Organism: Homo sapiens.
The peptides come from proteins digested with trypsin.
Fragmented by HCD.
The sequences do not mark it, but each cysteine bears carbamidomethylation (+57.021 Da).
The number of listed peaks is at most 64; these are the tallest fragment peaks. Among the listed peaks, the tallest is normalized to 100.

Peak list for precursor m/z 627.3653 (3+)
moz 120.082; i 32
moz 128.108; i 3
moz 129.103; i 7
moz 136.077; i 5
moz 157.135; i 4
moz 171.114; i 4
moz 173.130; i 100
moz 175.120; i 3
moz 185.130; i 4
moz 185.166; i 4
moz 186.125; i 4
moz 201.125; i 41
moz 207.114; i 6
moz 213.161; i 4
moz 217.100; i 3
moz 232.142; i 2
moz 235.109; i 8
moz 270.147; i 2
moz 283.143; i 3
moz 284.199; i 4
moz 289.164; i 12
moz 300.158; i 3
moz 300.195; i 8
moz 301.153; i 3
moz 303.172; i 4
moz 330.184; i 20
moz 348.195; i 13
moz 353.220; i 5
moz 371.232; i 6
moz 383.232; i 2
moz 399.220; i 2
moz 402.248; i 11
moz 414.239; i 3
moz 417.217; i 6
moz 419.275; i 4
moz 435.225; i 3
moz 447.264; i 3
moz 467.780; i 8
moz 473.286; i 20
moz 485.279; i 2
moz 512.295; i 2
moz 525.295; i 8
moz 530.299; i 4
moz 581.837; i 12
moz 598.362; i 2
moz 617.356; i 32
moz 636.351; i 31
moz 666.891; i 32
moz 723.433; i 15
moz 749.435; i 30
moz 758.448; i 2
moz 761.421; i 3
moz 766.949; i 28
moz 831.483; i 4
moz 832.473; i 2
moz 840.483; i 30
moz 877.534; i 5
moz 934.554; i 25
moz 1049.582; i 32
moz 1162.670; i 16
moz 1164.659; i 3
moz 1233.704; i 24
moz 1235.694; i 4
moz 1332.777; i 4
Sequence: SLFSLVALDGKLYALGGR
Estimated confidence: 99%
Modifications: none; Calculated mass: 1879.0567 Da; Error: +9.2 ppm; Intensity explained: 93%; From protein: Kelch-like protein 33 (KLHL33, A6NCF5); Organism: Homo sapiens; Precursor neutral mass: 1879.074 Da; Stretches of unproven order: S1-L2
Peak labels: 175.120 is y1, 232.142 is y2, 289.164 is y3, 402.248 is y4, 473.286 is y5, 636.351 is y6, 749.435 is y7, 877.534 is y8, 934.554 is y9, 467.780 is y9++, 1049.582 is y10, 525.295 is y10++, 1162.670 is y11, 581.837 is y11++, 1233.704 is y12, 617.356 is y12++, 1332.777 is y13, 666.891 is y13++, 723.433 is y14++, 766.949 is y15++, 840.483 is y16++, 201.125 is b2, 348.195 is b3, 435.225 is b4, 831.483 is y16-H2O++, 330.184 is b3-H2O, 417.217 is b4-H2O, 530.299 is b5-H2O, 173.130 is a2, 157.135 is AL-CO internal, 171.114 is VA internal, 185.130 is AL internal, 185.166 is LV-CO internal, 186.125 is GK internal, 207.114 is FS-CO internal, 213.161 is LV internal, 217.100 is FS-H2O internal, 235.109 is FS internal, 284.199 is LVA internal, 300.158 is ALD internal, 300.195 is SLV internal, 301.153 is DGK internal, 371.232 is SLVA internal, 414.239 is LDGK internal, 447.264 is FSLV internal, 120.082 is F immonium, 136.077 is Y immonium